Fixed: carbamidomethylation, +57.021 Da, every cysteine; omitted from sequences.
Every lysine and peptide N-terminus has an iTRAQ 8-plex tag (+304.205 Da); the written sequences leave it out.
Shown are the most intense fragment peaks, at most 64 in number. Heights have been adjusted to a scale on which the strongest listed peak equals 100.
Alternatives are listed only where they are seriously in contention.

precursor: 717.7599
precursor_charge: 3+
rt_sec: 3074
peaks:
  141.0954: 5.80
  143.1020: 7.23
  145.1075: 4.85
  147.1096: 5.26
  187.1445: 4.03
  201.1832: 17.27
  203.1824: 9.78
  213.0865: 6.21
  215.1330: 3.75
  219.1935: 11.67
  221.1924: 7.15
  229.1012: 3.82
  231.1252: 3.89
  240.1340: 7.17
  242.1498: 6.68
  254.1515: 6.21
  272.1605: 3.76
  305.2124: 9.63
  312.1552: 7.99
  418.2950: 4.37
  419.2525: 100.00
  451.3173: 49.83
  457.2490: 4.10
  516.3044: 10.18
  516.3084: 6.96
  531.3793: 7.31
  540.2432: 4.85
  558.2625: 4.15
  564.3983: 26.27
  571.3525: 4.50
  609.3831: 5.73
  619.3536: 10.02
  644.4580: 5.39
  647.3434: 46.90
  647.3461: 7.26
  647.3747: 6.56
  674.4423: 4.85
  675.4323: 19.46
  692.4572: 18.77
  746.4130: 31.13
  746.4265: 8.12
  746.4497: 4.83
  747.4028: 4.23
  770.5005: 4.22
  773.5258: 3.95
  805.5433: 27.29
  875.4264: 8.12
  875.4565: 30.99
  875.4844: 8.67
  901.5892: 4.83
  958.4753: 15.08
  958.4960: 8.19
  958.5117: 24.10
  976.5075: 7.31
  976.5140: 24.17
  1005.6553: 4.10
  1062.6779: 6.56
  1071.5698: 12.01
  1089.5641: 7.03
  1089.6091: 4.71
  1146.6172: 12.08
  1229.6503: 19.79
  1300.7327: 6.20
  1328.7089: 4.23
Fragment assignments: 229.1012: int PM, 242.1498: int LQ, 272.1605: int TLG, 305.2124: intact tag, 419.2525: b1, 451.3173: y1, 516.3084: b2, 564.3983: y2, 619.3536: a3, 647.3461: b3, 675.4323: y3-NH3, 692.4572: y3, 746.4130: b4, 805.5433: y4, 875.4565: b5, 958.4960: b6-H2O, 976.5075: b6, 1005.6553: y6, 1062.6779: y7, 1071.5698: b7-H2O, 1146.6172: b8, 1229.6503: b9-H2O, 1328.7089: b10-H2O
Call: NPMVETLGTVLQLK (confident)
Modified residues: only the fixed ones | Chemical formula: C82[13C]14H167N23[15N]2O27S | Bond coverage: 12 of 13 | Organism: Mus musculus

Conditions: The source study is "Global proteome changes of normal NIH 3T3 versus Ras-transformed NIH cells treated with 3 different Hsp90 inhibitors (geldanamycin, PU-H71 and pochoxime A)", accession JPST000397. The biological source of the sample is Mus musculus. Cell pellets after 24 h inhibitor or DMSO treatment; tryptic digestion, iTRAQ 8-plex labelling, peptide fractionation, LC-MS/MS on TripleTOF 5600, quantification with ProteinPilot. For digestion, trypsin was used. The mass spectrometer used for acquisition was TripleTOF 5600.